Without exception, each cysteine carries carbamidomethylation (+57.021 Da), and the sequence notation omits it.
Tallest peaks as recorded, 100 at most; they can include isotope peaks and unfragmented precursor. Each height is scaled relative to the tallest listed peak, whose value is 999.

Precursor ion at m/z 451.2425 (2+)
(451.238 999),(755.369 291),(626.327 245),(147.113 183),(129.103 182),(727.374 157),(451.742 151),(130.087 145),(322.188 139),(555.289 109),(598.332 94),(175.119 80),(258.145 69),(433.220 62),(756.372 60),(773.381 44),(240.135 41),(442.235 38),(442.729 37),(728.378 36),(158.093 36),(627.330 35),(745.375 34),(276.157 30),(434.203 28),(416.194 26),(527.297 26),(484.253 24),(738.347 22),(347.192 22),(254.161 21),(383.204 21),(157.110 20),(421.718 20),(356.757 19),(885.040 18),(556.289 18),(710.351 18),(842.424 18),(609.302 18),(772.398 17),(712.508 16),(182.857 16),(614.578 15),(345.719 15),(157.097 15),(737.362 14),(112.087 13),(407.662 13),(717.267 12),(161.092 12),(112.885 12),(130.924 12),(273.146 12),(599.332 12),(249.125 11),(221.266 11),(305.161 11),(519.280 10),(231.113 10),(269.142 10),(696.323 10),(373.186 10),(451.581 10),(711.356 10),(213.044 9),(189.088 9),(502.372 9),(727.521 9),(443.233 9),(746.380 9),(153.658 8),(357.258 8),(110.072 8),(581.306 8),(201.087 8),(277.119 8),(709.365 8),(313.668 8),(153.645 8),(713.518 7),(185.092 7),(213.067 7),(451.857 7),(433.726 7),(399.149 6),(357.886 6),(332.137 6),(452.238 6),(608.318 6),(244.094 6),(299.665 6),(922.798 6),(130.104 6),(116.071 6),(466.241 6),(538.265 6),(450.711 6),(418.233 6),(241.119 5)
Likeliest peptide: RPETAAEK
Probability: 99%
Next best: none in contention
Mods: none | Formula: C37H64N12O14 | Calculated mass: 900.4665 Da | Matched intensity: 76% | Backbone bonds with an ion: 7 of 7 | Order not shown by the fragments: none
Explained peaks: 112.087 = immonium R-NH3, 129.103 = y1-H2O, 130.087 = y1-NH3, 130.104 = y1-H2O iso1, 147.113 = y1, 201.087 = internal-AE, 254.161 = b2, 258.145 = y2-H2O, 269.142 = b5-H2O++, 276.157 = y2, 313.668 = b6++, 347.192 = y3, 373.186 = y7++, 383.204 = b3, 418.233 = y4, 442.235 = precursor-H2O++, 442.729 = precursor-NH3++, 443.233 = precursor-NH3++ iso1, 451.238 = precursor++, 451.742 = precursor++ iso1, 466.241 = b4-H2O, 484.253 = b4, 519.280 = y5, 527.297 = a5, 538.265 = b5-NH3, 555.289 = b5, 556.289 = b5 iso1, 598.332 = a6, 599.332 = a6 iso1, 608.318 = b6-H2O, 609.302 = b6-NH3, 626.327 = b6, 627.330 = b6 iso1, 727.374 = a7, 728.378 = a7 iso1, 737.362 = b7-H2O, 738.347 = b7-NH3, 745.375 = y7, 746.380 = y7 iso1, 755.369 = b7, 756.372 = b7 iso1

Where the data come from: The biological source of the sample is Saccharomyces cerevisiae. Conditions of this sample: material: affinity-purified protein complexes from cell lysate; medium: YPD rich medium; time: grown to OD600 1.0; extract: anti-FLAG or IgG bead affinity purification, on-bead trypsin digest. The digestion used trypsin. How were the spectra acquired? On Q Exactive HF, using HCD.